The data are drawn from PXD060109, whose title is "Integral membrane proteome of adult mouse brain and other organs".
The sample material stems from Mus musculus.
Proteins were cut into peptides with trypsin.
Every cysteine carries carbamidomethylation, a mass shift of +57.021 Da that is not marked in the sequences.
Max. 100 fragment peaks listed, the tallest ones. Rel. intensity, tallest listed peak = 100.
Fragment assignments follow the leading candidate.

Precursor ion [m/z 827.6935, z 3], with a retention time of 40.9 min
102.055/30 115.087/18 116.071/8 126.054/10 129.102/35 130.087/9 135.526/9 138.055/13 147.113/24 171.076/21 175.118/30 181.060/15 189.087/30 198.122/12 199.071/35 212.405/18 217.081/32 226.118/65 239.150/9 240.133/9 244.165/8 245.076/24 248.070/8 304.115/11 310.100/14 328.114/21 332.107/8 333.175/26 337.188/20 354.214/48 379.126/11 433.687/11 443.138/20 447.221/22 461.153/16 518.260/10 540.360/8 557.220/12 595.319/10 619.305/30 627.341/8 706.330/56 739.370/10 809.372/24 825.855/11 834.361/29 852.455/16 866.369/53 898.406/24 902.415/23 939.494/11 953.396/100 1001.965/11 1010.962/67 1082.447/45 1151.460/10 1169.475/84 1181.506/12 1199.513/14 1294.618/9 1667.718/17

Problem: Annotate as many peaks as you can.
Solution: 147.113 y1 +K; 333.175 y3 +GE; 447.221 y4 +N; 518.260 y5 +A; 619.305 y6 +T; 706.330 y7 +S; 866.369 y8 +C; 433.687 y8^2+; 953.396 y9 +S; 1082.447 y10 +E; 1169.475 y11 +S; 1667.718 y17; 834.361 y17^2+; 898.406 y18^2+ +K; 1010.962 y20^2+ +PQ; 217.081 b2 +ES; 461.153 b4 +ED; 1199.513 b12; 129.102 y1-H2O; 130.087 y1-NH3; 1151.460 y11-H2O; 825.855 y17-NH3^2+; 1001.965 y20-H2O^2+; 199.071 b2-H2O; 328.114 b3-H2O; 443.138 b4-H2O; 1181.506 b12-H2O; 102.055 a1; 189.087 a2; 198.122 internal PQ-CO; 226.118 internal PQ; 245.076 internal ED; 248.070 internal SC; 304.115 internal SES; 332.107 internal SED; 354.214 internal PQK; 595.319 internal PQKPGS

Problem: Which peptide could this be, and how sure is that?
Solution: ESEDPQKPGSSGLSESCSTANGEK
Match confidence: very strong
Lower-ranked matches: none

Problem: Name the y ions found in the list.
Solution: y1, y3, y4, y5, y6, y7, y8, y9, y10, y11, y17, y18 and y20.

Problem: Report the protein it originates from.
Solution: Endothelial cell-specific chemotaxis regulator (Ecscr, Q3TZW0), residues 165 to 188.

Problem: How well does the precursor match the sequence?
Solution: The error is -0.9 ppm relative to the theoretical m/z of 827.6942.